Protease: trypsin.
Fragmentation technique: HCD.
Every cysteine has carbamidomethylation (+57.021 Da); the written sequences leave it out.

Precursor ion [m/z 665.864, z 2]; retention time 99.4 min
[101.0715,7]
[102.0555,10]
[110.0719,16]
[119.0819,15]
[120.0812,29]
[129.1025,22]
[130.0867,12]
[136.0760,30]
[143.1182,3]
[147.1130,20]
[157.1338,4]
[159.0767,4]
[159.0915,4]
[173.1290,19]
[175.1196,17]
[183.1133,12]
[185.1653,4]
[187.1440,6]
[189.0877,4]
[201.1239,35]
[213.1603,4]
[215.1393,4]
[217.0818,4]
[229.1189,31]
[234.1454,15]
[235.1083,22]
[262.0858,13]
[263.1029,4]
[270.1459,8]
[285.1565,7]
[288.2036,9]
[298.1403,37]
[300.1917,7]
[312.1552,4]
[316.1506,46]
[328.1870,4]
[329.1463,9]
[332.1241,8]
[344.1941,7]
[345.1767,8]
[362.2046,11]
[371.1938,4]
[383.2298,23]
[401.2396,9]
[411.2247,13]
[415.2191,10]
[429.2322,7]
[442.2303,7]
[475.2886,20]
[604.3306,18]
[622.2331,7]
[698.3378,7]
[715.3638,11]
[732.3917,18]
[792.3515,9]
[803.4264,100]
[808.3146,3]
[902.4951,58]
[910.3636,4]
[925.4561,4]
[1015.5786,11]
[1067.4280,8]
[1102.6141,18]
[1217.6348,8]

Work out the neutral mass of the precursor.
Applying (m/z − 1.00728) × 2 yields 1329.713 Da.

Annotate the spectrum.
101.0715 Q immonium, 129.1025 y1-H2O+, 130.0867 y1-NH3+, 147.1130 y1+, 185.1653 int(LV-CO), 201.1239 a2+, 213.1603 int(LV), 229.1189 b2+, 234.1454 y2+, 298.1403 b3-H2O+, 300.1917 int(SLV), 316.1506 b3+, 329.1463 int(AQQ[Deamidated]), 344.1941 y3-H2O+, 345.1767 y3-NH3+, 362.2046 y3+, 371.1938 int(QQ[Deamidated]L), 401.2396 a4+, 411.2247 b4-H2O+, 415.2191 int(DSLV), 429.2322 b4+, 442.2303 int(AQQ[Deamidated]L), 475.2886 y4+, 604.3306 y5+, 715.3638 y6-NH3+, 732.3917 y6+, 803.4264 y7+, 902.4951 y8+, 1015.5786 y9+, 1102.6141 y10+, 1217.6348 y11+

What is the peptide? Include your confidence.
LDSLVAQQ[Deamidated]LQSK (prob. 98%)

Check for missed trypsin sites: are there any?
No missed cleavages.